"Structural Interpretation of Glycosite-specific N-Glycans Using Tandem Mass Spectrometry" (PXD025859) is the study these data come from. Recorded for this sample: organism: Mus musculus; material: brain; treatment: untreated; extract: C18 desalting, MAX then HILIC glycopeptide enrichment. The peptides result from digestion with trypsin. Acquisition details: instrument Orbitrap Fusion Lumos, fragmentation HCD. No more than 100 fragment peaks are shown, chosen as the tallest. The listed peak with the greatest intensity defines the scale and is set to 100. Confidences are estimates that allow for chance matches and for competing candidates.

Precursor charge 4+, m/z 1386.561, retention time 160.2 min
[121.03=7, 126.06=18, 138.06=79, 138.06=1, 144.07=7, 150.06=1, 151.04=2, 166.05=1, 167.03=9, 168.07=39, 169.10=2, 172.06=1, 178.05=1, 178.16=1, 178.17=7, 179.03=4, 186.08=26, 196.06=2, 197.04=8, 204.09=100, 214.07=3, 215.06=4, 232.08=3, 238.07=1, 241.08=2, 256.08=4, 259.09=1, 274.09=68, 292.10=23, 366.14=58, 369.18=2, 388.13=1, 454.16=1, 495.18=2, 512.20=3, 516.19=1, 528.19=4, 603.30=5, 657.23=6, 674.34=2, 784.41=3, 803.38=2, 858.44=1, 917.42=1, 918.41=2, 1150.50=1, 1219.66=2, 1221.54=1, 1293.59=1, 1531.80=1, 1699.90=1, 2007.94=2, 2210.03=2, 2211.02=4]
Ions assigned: -
Top candidate: no peptide assigned
Neutral mass: 5542.215 Da